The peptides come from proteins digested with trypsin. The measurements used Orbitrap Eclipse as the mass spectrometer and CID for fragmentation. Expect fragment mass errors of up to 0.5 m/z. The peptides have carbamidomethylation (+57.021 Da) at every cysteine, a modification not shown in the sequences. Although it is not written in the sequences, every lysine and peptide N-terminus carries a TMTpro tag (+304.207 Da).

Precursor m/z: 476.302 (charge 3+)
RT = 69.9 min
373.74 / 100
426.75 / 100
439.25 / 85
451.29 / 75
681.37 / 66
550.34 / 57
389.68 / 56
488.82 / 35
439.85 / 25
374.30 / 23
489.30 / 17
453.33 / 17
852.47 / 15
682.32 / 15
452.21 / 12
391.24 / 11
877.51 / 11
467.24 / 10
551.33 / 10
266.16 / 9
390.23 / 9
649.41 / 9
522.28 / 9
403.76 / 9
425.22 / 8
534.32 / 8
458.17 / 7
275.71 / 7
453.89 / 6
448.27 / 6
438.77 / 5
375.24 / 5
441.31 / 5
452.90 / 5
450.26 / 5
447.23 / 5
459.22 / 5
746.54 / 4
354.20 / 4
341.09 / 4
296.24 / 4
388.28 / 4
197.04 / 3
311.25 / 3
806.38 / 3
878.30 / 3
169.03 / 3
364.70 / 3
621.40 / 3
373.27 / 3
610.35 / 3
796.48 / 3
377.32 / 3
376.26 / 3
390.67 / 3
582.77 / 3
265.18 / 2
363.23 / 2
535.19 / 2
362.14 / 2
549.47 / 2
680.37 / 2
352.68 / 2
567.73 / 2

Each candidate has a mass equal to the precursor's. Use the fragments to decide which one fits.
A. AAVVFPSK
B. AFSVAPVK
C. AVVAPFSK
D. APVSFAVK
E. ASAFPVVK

E
Number of matched b and y ions: 4 for A, 7 for B, 2 for C, 8 for D and 11 for E.

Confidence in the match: 99%
Ions assigned:
- 451.29: y1
- 550.34: y2
- 275.71: y2++
- 649.41: y3
- 746.54: y4
- 373.74: y4++
- 447.23: y5++
- 534.32: b3
- 681.37: b4
- 389.68: b5++
- 877.51: b6
- 439.25: b6++
- 488.82: b7++
- 452.21: y1 isotope
- 535.19: b3 isotope
- 551.33: y2 isotope
- 682.32: b4 isotope